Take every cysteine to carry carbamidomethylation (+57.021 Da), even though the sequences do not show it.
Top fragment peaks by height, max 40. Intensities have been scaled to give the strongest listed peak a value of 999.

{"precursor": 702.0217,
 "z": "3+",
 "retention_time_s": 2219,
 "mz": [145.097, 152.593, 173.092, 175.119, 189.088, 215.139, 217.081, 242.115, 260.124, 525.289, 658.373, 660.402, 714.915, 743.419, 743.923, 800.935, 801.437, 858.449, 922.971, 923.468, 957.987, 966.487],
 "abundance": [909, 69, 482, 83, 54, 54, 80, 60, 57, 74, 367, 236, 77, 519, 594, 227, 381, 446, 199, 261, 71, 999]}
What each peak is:
a2: 145.097
b2: 173.092
y1: 175.119
int SE-CO: 189.088
int TL: 215.139
int SE: 217.081
b3-H2O: 242.115
b3: 260.124
y12++: 658.373
y6: 660.402
y13++: 714.915
y14++: 743.419
y14++ iso1: 743.923
y15++: 800.935
y15++ iso1: 801.437
y16++: 858.449
y17++: 922.971
y17++ iso1: 923.468
y18++: 966.487
Proposed sequence: TASEDDGLGVERVDTVTLAR
Match confidence: 0.90
Chemical formula: C86H146N26O35 | Precursor error: -0.5 ppm | Intensity explained: 97% | Backbone bonds with an ion: 9 of 19 | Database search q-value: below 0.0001 | Source protein: Acylamino-acid-releasing enzyme (CCNA_03355, A0A0H3CC42) | Taxon: Caulobacter vibrioides | Measured neutral mass: 2103.043 Da | Order taken from the database: T1-A2, G9-D14, T15-A19

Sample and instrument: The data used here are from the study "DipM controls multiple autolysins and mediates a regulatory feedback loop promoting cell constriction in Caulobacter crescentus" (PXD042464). Species: Caulobacter vibrioides. Formaldehyde-crosslinked cells grown in M2G with xylose were lysed (French press, Triton X-100), anti-FLAG magnetic bead pull-down, on-bead trypsin digestion, C18 cleanup, LC-MS/MS on Q Exactive Plus. Sample details: strain: NA1000 derivative; material: cells; extract: anti-FLAG co-immunoprecipitation after formaldehyde crosslinking. The digesting enzyme was trypsin. Instrument: Q Exactive Plus, HCD.